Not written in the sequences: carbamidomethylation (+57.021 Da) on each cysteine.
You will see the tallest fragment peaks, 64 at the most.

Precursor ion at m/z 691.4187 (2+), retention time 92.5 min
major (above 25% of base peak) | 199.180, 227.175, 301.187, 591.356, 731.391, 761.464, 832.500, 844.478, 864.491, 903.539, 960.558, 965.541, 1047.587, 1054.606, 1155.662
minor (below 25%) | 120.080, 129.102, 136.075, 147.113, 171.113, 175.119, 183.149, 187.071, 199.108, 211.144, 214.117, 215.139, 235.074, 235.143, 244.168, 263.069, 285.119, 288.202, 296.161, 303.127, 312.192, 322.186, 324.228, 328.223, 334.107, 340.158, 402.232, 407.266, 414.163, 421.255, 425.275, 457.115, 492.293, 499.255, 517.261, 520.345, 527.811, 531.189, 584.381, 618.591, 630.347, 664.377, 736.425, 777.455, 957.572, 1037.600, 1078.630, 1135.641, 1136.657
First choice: ILTPLITLDTPGK
Conf.: secure, 99%
Elemental formula: C64H112N14O19 | Monoisotopic mass: 1380.8228 Da | Precursor error: +0.0 ppm | Explained intensity: 29% | Bonds covered: 10 of 12 | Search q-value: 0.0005 | Protein: VOC domain-containing protein (g.31381, A0A1B6G0D8) | Location: 179-191
Marked peaks: 129.10 [y1-H2O], 147.11 [y1], 199.18 [a2], 227.18 [b2], 301.19 [y3], 312.19 [LTP internal], 324.23 [PLI internal], 328.22 [b3], 402.23 [y4], 407.27 [b4-H2O], 425.28 [b4], 499.26 [y5-H2O], 517.26 [y5], 520.35 [b5-H2O], 527.81 [y10^2], 630.35 [y6], 731.39 [y7], 844.48 [y8], 1054.61 [y10], 1155.66 [y11]

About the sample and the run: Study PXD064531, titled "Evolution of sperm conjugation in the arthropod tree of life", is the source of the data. The sample: organism: Lepyronia quadrangularis; material: spermatostyles (pooled from several males); extract: SDS-PAGE gel slice, in-gel tryptic digest; fraction: gel slice 4. Proteins were proteolysed with trypsin. The data come from Orbitrap Fusion Lumos.